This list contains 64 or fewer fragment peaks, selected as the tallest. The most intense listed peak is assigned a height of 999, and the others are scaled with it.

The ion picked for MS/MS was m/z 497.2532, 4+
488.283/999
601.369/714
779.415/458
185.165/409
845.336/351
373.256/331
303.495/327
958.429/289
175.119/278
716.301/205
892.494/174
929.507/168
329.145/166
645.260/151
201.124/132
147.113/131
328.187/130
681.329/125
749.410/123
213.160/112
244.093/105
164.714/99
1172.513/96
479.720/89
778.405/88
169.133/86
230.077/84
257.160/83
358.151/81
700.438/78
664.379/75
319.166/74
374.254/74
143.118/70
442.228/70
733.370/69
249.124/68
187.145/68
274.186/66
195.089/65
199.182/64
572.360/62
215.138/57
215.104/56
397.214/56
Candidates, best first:
  GHYTEGAELVDNVLDVVR (confidence 99%)
PTMs: none
Theoretical neutral mass: 1984.9854 Da
Precursor mass error: -0.9 ppm
Explained intensity: 66%
Cleavages seen: 14 of 17
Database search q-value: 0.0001
From protein: Tubulin beta-3 chain (betaTub60D, P08841)
Taxon: Drosophila melanogaster
Neutral mass: 1984.984 Da
Order not fixed by the main ion series: G1-H2, T4-G6
Peak assignments: {"y1": 175.119, "int LV-28": 185.165, "b2": 195.089, "int LV": 213.160, "int VD": 215.104, "int DN": 230.077, "y2-17": 257.160, "y2": 274.186, "int LVD": 328.187, "int VDN": 329.145, "b3": 358.151, "y3": 373.256, "int LVDN": 442.228, "b9^2+": 479.720, "y4": 488.283, "y5": 601.369, "b6": 645.260, "y6": 700.438, "b7": 716.301, "b8": 845.336, "y8": 929.507, "b9": 958.429, "b11": 1172.513}

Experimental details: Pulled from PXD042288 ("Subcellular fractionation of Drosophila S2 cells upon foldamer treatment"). Taxon: Drosophila melanogaster. Conditions of this sample: material: cultured cells; medium: Schneider's Drosophila medium; time: 48 h. The protein sample was treated with trypsin for digestion. Mass spectrometer Q Exactive HF, fragmentation HCD.